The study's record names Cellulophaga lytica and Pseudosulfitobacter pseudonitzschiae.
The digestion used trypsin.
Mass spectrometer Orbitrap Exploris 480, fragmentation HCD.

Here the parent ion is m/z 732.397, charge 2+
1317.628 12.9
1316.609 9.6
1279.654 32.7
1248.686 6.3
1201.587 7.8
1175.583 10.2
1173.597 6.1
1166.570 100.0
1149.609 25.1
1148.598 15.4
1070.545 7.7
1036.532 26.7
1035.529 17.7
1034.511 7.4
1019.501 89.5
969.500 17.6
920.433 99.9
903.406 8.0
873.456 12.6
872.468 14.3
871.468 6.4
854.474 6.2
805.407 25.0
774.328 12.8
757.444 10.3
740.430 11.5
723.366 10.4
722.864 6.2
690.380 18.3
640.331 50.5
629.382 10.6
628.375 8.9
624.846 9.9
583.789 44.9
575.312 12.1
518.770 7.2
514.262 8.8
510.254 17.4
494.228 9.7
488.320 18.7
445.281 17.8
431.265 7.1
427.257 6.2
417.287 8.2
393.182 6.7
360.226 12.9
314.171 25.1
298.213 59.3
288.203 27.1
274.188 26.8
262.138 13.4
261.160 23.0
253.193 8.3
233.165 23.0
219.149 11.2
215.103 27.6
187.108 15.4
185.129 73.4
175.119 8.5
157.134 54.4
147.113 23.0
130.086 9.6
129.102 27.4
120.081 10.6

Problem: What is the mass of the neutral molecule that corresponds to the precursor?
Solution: 1462.779 Da. Working: subtract the proton mass 1.00728 from the m/z, then multiply by 2.

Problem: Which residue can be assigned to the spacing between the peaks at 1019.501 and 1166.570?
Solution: The difference is 147.069, which corresponds to phenylalanine (F), residue mass 147.068.

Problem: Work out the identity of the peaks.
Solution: 147.113 y1 +K, 360.226 y3 +NV, 488.320 y4 +K, 690.380 y6 +SD, 805.407 y7 +D, 920.433 y8 +D, 1019.501 y9 +V, 510.254 y9^2, 1166.570 y10 +F, 583.789 y10^2, 1279.654 y11 +I, 640.331 y11^2, 185.129 b2 +AI, 298.213 b3 +I, 445.281 b4 +F, 129.102 y1-18, 130.086 y1-17, 903.406 y8-17, 157.134 a2, 417.287 a4, 187.108 int. VD-28, 215.103 int. VD, 233.165 int. IF-28, 261.160 int. IF, 120.081 imm(F)

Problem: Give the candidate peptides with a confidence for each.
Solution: AIIFVDDSDKNVK
Conf.: 0.90
Another precursor seems to contribute: LREDILNDTMDK, 2+, precursor 731.87. Ions: 262.138 y2, 393.182 y3, 494.228 y4, 514.262 b4, 740.430 b6, 854.474 b7, 969.500 b8, 1070.545 b9, 1201.587 b10, 1316.609 b11